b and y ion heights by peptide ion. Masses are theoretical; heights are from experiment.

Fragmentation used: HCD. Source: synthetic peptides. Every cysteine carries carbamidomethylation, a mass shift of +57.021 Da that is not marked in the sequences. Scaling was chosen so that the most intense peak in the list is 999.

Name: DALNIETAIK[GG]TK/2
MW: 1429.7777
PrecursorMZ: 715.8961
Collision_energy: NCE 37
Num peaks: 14
147.1128 290 y1+
187.0713 759 b2+
248.1605 180 y2+
300.1554 529 b3+
414.1983 360 b4+
490.2984 999 y3+
527.2824 160 b5+
603.3824 430 y4+
674.4196 330 y5+
775.4672 609 y6+
904.5098 739 y7+
941.4938 50 b9+
1017.5939 270 y8+
1131.6368 200 y9+

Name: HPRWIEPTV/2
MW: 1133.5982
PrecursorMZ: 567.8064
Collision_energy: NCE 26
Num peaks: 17
110.0706 569 Imm-H
118.0863 50 y1+
219.1339 120 y2+
235.1190 110 b2+
316.1867 699 y3+
345.6954 30 b5++
391.2201 30 b3+
410.2166 180 b6++
445.2293 50 y4+
458.7430 330 b7++
499.2769 100 y8++
509.2669 599 b8++
690.3834 210 b5+
819.4260 999 b6+
900.4938 100 y7+
997.5466 799 y8+
1017.5265 70 b8+

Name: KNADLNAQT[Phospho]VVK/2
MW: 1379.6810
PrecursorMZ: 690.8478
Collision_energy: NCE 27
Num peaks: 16
147.1128 416 y1+
243.1452 117 b2+
246.1812 383 y2+
314.1823 150 b3+
345.2496 150 y3+
429.2092 266 b4+
542.2933 183 b5+
568.2608 233 b10++
725.3593 200 y6+
839.4023 216 y7+
855.4319 133 b8+
952.4863 250 y8+
1067.5133 266 y9+
1138.5504 250 y10+
1234.5828 233 b11+
1252.5933 999 y11+

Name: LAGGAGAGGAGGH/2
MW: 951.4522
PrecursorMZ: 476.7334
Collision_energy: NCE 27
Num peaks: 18
156.0768 110 y1+
185.1284 559 b2+
213.0982 30 y2+
242.1499 110 b3+
270.1197 70 y3+
299.1714 80 b4+
327.6513 70 y9++
370.2085 80 b5+
384.6728 110 y11++
398.1783 110 y5+
420.1914 130 y12++
455.1997 500 y6+
526.2368 150 y7+
583.2583 569 y8+
654.2954 190 y9+
711.3169 120 y10+
768.3383 999 y11+
839.3754 260 y12+

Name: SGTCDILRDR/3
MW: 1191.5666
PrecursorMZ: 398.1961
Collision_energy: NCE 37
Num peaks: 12
145.0608 210 b2+
175.1190 889 y1+
223.6271 50 y3++
280.1692 160 y4++
290.1459 180 y2+
336.7112 999 y5++
394.2247 360 y6++
474.2400 609 y7++
524.7639 180 y8++
553.2746 210 y9++
559.3311 40 y4+
672.4152 10 y5+

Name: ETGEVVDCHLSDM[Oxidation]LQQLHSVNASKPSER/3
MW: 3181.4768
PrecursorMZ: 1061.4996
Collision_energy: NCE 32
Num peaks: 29
175.1190 375 y1+
231.0975 125 b2+
288.1190 250 b3+
417.1616 375 b4+
488.2463 999 y4+
516.2300 375 b5+
606.3100 749 y11++
615.2985 250 b6+
616.3413 125 y5+
662.8521 250 y12++
703.3734 375 y6+
774.4105 250 y7+
790.9106 250 y14++
888.4534 624 y8+
920.9703 250 y16++
986.4430 125 b17++
987.5218 500 y9+
1021.9998 500 y18++
1074.5538 999 y10+
1078.5419 624 y19++
1147.0713 375 y20++
1211.6127 749 y11+
1227.0867 500 y21++
1284.6001 624 y22++
1324.6968 125 y12+
1334.1343 375 y23++
1342.5580 125 b12+
1383.6686 250 y24++
1476.7006 125 y26++

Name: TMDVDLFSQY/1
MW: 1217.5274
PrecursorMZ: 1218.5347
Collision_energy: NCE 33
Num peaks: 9
233.0954 270 b2+
310.1397 130 y2+
348.1224 999 b3+
397.1718 110 y3+
447.1908 200 b4+
562.2177 689 b5+
675.3018 290 b6+
822.3702 120 b7+
909.4022 30 b8+